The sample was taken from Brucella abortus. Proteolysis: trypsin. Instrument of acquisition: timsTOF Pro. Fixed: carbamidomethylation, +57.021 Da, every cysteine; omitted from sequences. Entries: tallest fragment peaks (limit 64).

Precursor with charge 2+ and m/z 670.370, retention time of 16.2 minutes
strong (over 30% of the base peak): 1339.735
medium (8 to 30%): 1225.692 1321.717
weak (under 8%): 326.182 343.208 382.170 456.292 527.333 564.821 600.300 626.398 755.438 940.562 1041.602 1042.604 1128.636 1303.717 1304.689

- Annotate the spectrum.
  1339.735,precursor
1225.692,y12
343.208,y3
755.438,y7
564.821,y11^2+
940.562,y9
527.333,y5
456.292,y4
1128.636,y11
626.398,y6
326.182,y3-NH3
1041.602,y10
382.170,b4-H2O
600.300,int. PSTGKE

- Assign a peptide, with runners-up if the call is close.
  NPSTGKEVAIPAR [99%]

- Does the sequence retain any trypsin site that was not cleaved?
  1, located after K6.

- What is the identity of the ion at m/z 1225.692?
  The m/z 1225.692 peak is y12, meaning the last 12 residues (PSTGKEVAIPAR), charge 1+.